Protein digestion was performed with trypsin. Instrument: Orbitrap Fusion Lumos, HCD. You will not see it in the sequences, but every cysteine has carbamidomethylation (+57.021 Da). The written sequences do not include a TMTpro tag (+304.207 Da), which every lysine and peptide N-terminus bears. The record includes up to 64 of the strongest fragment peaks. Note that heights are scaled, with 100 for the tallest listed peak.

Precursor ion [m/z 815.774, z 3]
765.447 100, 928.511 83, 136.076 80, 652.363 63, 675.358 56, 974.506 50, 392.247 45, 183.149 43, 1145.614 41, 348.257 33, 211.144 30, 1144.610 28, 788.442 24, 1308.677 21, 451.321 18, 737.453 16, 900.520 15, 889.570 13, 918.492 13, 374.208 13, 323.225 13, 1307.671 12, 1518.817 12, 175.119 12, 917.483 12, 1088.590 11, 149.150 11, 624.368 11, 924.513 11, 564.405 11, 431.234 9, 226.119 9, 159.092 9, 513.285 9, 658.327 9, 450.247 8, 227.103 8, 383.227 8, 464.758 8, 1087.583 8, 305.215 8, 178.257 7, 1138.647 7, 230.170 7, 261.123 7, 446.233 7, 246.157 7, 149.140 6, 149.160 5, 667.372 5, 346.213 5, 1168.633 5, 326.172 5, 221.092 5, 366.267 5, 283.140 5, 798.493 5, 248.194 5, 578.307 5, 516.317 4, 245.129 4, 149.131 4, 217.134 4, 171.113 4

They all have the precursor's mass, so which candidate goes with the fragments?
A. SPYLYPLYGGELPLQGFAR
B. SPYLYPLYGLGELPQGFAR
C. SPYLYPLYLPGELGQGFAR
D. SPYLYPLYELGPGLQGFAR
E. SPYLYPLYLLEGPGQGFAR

Final answer: B, SPYLYPLYGLGELPQGFAR.

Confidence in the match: near certain
Assigned peaks: 175.119 -> y1, 246.157 -> y2, 450.247 -> y4, 578.307 -> y5, 675.358 -> y6, 788.442 -> y7, 917.483 -> y8, 974.506 -> y9, 1087.583 -> y10, 1144.610 -> y11, 1307.671 -> y12, 392.247 -> b1, 652.363 -> b3, 765.447 -> b4, 928.511 -> b5, 1138.647 -> b7, 658.327 -> y6-NH3, 624.368 -> a3, 737.453 -> a4, 900.520 -> a5, 171.113 -> int(GL), 183.149 -> int(PL-CO), 211.144 -> int(PL), 221.092 -> int(YG), 226.119 -> int(PQ), 261.123 -> int(PY), 283.140 -> int(PQG), 374.208 -> int(PYL), 136.076 -> imm. Y, 305.215 -> tag ion, 918.492 -> y8 iso1